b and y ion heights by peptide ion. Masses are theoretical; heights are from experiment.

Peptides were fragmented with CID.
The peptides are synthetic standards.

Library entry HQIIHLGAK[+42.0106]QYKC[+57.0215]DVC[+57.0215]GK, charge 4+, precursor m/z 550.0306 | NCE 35
728.340;100 [y12^2]
540.621;76 [b13^3]
784.882;71 [y13^2]
523.590;48 [y13^3]
492.293;44 [b4]
738.291;44 [y6]
315.180;35 [b5^2]
687.352;35 [y17^3]
629.352;27 [b5]
666.365;27 [b11^2]
463.233;21 [y4]
485.895;20 [y12^3]
579.258;20 [y9^2]
644.666;20 [y16^3]
520.804;19 [b9^2]
584.833;19 [b10^2]
569.276;17 [y14^3]
699.829;15 [y11^2]
371.722;14 [b6^2]
730.412;14 [b12^2]
742.436;14 [b6]
443.209;12 [y10^3]
487.277;12 [b12^3]
515.228;12 [y8^2]
379.209;11 [b3]
435.751;11 [b8^2]
578.260;11 [y5]
665.329;11 [b16^3]
684.336;11 [b17^3]
364.165;10 [y3]
664.310;10 [y10^2]
444.579;9 [b11^3]
853.411;9 [y14^2]
400.232;8 [b7^2]
266.125;7 [b2]
433.697;7 [y7^2]
390.224;6 [b10^3]
606.971;6 [y15^3]
870.494;6 [b8]
204.134;5 [y2]
466.888;5 [y11^3]
799.457;5 [b7]
909.953;5 [y15^2]
369.649;4 [y6^2]
611.986;4 [b15^3]
866.386;4 [y7]
917.475;4 [b15^2]
246.650;3 [b4^2]
267.157;3 [b7^3]
343.821;3 [y8^3]
347.538;3 [b9^3]
386.507;3 [y9^3]
867.941;3 [b14^2]
248.150;2 [b6^3]
289.634;2 [y5^2]
290.836;2 [b8^3]
1029.449;2 [y8]
1030.524;1 [y17^2]
1040.600;1 [b9]
1157.508;1 [y9]

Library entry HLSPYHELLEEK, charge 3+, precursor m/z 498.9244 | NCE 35
610.309;100 [b10^2]
432.704;73 [b7^2]
622.812;56 [y10^2]
489.246;52 [b8^2]
760.409;50 [y6]
276.155;44 [y2]
598.298;42 [b5]
368.182;41 [b6^2]
679.354;38 [y11^2]
449.237;37 [y7^2]
674.830;37 [b11^2]
251.150;36 [b2]
631.366;30 [y5]
545.788;26 [b9^2]
579.295;21 [y9^2]
259.645;14 [y4^2]
518.282;11 [y4]
338.182;7 [b3]
897.468;7 [y7]
435.235;5 [b4]
530.769;5 [y8^2]
735.357;5 [b6]
977.484;5 [b8]
147.113;4 [y1]
405.198;4 [y3]
864.400;3 [b7]
1090.568;1 [b9]

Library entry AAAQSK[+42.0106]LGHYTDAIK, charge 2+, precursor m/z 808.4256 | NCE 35
904.452;100 [y8]
1017.536;58 [y9]
737.388;46 [y13^2]
1285.617;34 [b12]
1469.738;33 [b14]
710.372;31 [y6]
1274.674;31 [y11]
847.431;24 [y7]
1356.654;24 [b13]
906.479;23 [b9]
1170.590;23 [b11]
1187.642;19 [y10]
331.234;18 [y3]
678.831;18 [b13^2]
1069.542;18 [b10]
547.309;16 [y5]
643.312;15 [b12^2]
701.870;15 [y12^2]
712.399;13 [b7]
637.841;12 [y11^2]
599.315;10 [b6]
772.907;9 [y14^2]
446.261;7 [y4]
735.373;7 [b14^2]
535.275;6 [b10^2]
769.420;6 [b8]
453.743;5 [b9^2]
260.197;4 [y2]
342.177;4 [b4]
424.219;4 [y7^2]
429.209;4 [b5]
594.325;4 [y10^2]
585.799;3 [b11^2]
1402.733;2 [y12]
1473.770;2 [y13]

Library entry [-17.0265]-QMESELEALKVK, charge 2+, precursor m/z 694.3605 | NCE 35
800.524;100 [y7]
558.397;83 [y5]
901.361;51 [b8]
508.803;46 [y9^2]
687.440;46 [y6]
1241.608;41 [b11]
830.324;38 [b7]
374.276;33 [y3]
929.567;31 [y8]
487.360;29 [y4]
588.197;27 [b5]
1016.599;26 [y9]
372.122;25 [b3]
701.281;24 [b6]
459.154;23 [b4]
246.181;22 [y2]
573.324;21 [y10^2]
1014.445;19 [b9]
243.080;16 [b2]
621.308;9 [b11^2]
1145.641;5 [y10]
400.766;4 [y7^2]
344.224;3 [y6^2]
1142.540;3 [b10]
465.287;2 [y8^2]
638.844;2 [y11^2]

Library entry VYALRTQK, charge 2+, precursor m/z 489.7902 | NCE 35
716.441;100 [y6]
440.256;56 [y7^2]
263.139;26 [b2]
358.724;23 [y6^2]
645.404;23 [y5]
832.468;22 [b7]
334.176;11 [b3]
532.320;11 [y4]
879.505;10 [y7]
603.361;8 [b5]
376.219;6 [y3]
704.409;4 [b6]
147.113;3 [y1]
447.260;2 [b4]
275.171;1 [y2]
416.737;1 [b7^2]

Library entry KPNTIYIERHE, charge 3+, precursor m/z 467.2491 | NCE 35
636.323;100 [y10^2]
570.263;45 [y4]
554.330;28 [b5]
683.347;28 [y5]
717.393;23 [b6]
423.709;22 [y6^2]
441.220;21 [y3]
626.844;20 [b10^2]
846.410;19 [y6]
342.177;13 [y5^2]
587.796;10 [y9^2]
558.314;9 [b9^2]
221.114;7 [y3^2]
285.119;6 [y2]
148.060;5 [y1]
359.200;4 [b6^2]
959.520;4 [b8]
226.155;3 [b2]
530.775;3 [y8^2]
830.477;3 [b7]
277.668;2 [b5^2]
415.742;2 [b7^2]
1060.542;1 [y8]

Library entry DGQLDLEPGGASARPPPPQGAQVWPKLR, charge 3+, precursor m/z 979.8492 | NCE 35
1084.098;100 [y21^2]
1148.619;17 [y22^2]
1262.675;13 [y24^2]
1205.161;11 [y23^2]
785.946;10 [y14^2]
771.352;8 [b7]
863.997;3 [y15^2]
942.466;3 [b19^2]
1319.217;3 [y25^2]
1367.655;3 [b14]
529.225;2 [b5]
642.309;2 [b6]
688.893;2 [y12^2]
899.515;2 [y16^2]
1007.061;2 [y19^2]
1140.517;2 [b12]
414.198;1 [b4]
513.351;1 [y4]
640.367;1 [y11^2]
699.430;1 [y5]
737.420;1 [y13^2]
1035.571;1 [y20^2]
1054.616;1 [y9]
1120.059;1 [b23^2]

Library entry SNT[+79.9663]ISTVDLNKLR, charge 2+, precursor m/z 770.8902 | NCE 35
1045.600;100 [y9]
579.846;37 [y10^2]
758.452;35 [y6]
643.425;29 [y5]
958.568;21 [y8]
1158.684;14 [y10]
583.212;12 [b5]
857.520;12 [y7]
429.264;9 [y7^2]
523.304;9 [y9^2]
530.341;9 [y4]
383.096;8 [b3]
670.353;8 [y11^2]
288.203;6 [y2]
416.298;6 [y3]
727.374;6 [y12^2]
496.180;4 [b4]
898.355;4 [b8]
684.260;3 [b6]
1366.661;3 [b12]
479.788;2 [y8^2]
783.328;2 [b7]
1125.482;2 [b10]

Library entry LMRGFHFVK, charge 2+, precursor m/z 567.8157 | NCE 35
494.763;100 [b8^2]
445.229;77 [b7^2]
889.450;41 [b7]
988.519;39 [b8]
445.753;35 [y7^2]
511.274;30 [y8^2]
246.181;28 [y2]
742.382;28 [b6]
530.309;24 [y4]
890.500;17 [y7]
371.694;16 [b6^2]
393.250;11 [y3]
605.323;6 [b5]
734.398;5 [y6]
303.165;4 [b5^2]
401.233;4 [b3]
458.254;4 [b4]
245.132;3 [b2]
229.631;2 [b4^2]
339.192;2 [y5^2]
677.377;2 [y5]

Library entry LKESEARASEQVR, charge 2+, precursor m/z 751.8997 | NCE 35
566.789;100 [y10^2]
458.752;57 [y8^2]
1101.553;45 [b10]
689.358;39 [y6]
402.246;32 [y3]
1328.680;28 [b12]
631.310;16 [y11^2]
664.844;15 [b12^2]
916.496;15 [y8]
814.442;13 [b7]
618.321;12 [y5]
615.310;11 [b11^2]
1229.612;9 [b11]
587.304;7 [b5]
531.289;6 [y4]
695.358;5 [y12^2]
972.511;5 [b9]
242.186;4 [b2]
274.187;4 [y2]
371.229;4 [b3]
523.273;4 [y9^2]
885.479;4 [b8]
551.280;3 [b10^2]
658.341;3 [b6]
845.459;2 [y7]
423.233;1 [y7^2]
1132.571;1 [y10]

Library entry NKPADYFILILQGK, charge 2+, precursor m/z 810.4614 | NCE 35
1377.778;100 [y12]
1094.661;14 [y9]
689.325;10 [b6]
1175.646;8 [b10]
671.445;7 [y6]
931.598;7 [y8]
445.277;6 [y4]
753.440;6 [y13^2]
526.262;5 [b5]
558.361;5 [y5]
784.529;5 [y7]
949.478;4 [b8]
1062.562;4 [b9]
243.145;3 [b2]
1209.688;3 [y10]
1280.725;3 [y11]
1288.730;3 [b11]
1416.789;3 [b12]
332.193;2 [y3]
836.394;2 [b7]

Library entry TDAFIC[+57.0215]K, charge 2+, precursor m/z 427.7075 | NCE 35
638.333;100 [y5]
217.082;47 [b2]
567.296;32 [y4]
420.228;31 [y3]
288.119;17 [b3]
307.143;9 [y2]
753.360;5 [y6]
435.187;4 [b4]
548.271;4 [b5]
147.113;3 [y1]
708.302;3 [b6]
319.670;1 [y5^2]

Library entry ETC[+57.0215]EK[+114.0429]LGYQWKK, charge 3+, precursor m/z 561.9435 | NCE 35
405.219;100 [y6^2]
647.351;80 [y9^2]
461.287;74 [y3]
582.830;57 [y8^2]
727.366;56 [y10^2]
809.430;51 [y6]
752.409;23 [y5]
769.359;22 [b11^2]
589.346;21 [y4]
376.708;16 [y5^2]
295.176;14 [y4^2]
922.515;8 [y7]
466.711;7 [b7^2]
548.242;7 [b8^2]
275.208;5 [y2]
231.098;4 [b2]
520.171;4 [b4]
705.311;4 [b10^2]
391.128;2 [b3]
438.200;2 [b6^2]
612.272;2 [b9^2]
762.309;2 [b5]
381.658;1 [b5^2]
875.393;1 [b6]

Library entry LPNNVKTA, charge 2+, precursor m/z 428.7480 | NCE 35
372.206;100 [y7^2]
666.393;23 [b6]
646.352;16 [y6]
743.405;12 [y7]
191.103;10 [y2]
384.224;9 [b7^2]
538.298;9 [b5]
319.198;7 [y3]
211.144;6 [b2]
532.309;4 [y5]
418.266;3 [y4]
323.680;2 [y6^2]
325.187;2 [b3]
439.230;2 [b4]